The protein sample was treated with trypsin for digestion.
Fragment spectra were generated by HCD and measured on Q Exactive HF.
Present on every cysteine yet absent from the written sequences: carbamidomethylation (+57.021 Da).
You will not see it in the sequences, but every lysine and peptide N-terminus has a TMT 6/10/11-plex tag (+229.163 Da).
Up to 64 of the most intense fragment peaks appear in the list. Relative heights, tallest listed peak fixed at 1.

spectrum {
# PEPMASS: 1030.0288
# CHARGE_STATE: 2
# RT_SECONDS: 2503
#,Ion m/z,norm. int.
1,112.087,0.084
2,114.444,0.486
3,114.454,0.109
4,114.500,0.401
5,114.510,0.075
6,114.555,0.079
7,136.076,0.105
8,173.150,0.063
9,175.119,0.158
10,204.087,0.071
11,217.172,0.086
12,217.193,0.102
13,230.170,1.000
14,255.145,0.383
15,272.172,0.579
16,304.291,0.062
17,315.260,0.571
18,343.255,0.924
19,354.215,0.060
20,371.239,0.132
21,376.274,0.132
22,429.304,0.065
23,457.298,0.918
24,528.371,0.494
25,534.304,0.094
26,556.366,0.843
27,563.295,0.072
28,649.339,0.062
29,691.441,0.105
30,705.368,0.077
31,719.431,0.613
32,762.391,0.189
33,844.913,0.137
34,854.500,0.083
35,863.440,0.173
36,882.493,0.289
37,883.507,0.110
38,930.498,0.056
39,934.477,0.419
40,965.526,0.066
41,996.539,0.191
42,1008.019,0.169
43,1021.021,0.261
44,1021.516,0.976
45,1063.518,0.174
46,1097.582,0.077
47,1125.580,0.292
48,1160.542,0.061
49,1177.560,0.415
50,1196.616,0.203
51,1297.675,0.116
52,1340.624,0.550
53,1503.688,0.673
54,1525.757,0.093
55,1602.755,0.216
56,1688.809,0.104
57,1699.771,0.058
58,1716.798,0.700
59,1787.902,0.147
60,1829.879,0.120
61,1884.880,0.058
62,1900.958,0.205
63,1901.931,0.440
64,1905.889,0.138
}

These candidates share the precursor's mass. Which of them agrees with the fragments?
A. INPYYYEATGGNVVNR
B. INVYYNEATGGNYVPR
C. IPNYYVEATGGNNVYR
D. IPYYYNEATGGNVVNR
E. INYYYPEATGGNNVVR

B, namely INVYYNEATGGNYVPR. Matched b and y ion counts: 5 for A, 25 for B, 3 for C, 3 for D and 5 for E.

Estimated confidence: 99%
Interpreted peaks: 230.17 -> tag ion, 1021.52 -> p-NH3++, 343.26 -> b1, 457.30 -> b2, 556.37 -> b3, 1716.80 -> y15, 1503.69 -> y13, 719.43 -> b4, 272.17 -> y2, 315.26 -> a1, 1340.62 -> y12, 528.37 -> a3, 934.48 -> y9, 1177.56 -> y11, 255.15 -> y2-NH3, 1125.58 -> b7, 882.49 -> b5, 1021.02 -> p-H2O++, 1602.76 -> y14, 1196.62 -> b8, 996.54 -> b6, 762.39 -> y7, 1063.52 -> y10, 863.44 -> y8, 175.12 -> y1, 371.24 -> y3, 1297.68 -> b9, 136.08 -> Y immonium, 1688.81 -> b13, 534.30 -> y4, 1525.76 -> b12, 112.09 -> R-NH3 immonium, 854.50 -> a5, 1097.58 -> a7, 705.37 -> y6, 429.30 -> a2, 1160.54 -> y11-NH3, 354.22 -> y3-NH3, 1699.77 -> y15-NH3